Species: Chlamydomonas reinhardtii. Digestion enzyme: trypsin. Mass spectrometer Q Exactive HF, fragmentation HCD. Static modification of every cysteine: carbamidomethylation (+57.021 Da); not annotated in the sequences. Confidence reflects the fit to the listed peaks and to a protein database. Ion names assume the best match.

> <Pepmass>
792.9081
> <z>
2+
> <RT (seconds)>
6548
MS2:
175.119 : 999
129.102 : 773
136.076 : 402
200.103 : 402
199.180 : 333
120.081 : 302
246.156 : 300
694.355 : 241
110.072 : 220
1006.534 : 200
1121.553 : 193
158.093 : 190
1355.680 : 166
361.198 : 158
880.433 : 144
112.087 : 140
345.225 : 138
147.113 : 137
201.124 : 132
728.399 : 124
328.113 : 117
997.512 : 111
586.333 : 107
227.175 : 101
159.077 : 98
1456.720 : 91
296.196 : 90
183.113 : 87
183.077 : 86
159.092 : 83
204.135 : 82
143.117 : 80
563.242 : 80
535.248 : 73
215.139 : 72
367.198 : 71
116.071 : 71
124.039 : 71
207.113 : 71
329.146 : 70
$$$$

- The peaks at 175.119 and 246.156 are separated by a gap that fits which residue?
  Gap: 71.037 | Match: alanine (A) | Residue mass: 71.037

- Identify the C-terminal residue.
  Residue: arginine (R).

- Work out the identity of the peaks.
  * 175.119 = y1 +R
* 246.156 = y2 +A
* 694.355 = y6
* 1006.534 = y9 +NVV
* 1121.553 = y10 +D
* 1355.680 = y12 +AY
* 1456.720 = y13 +T
* 158.093 = y1-NH3
* 329.146 = DNV internal
* 112.087 = Imm-R-NH3
* 120.081 = Imm-F
* 136.076 = Imm-Y

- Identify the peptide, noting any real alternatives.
  KTAYDNVVATFEAR (99%)

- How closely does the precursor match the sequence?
  Using the theoretical m/z of 792.9045, one obtains an error of +4.6 ppm.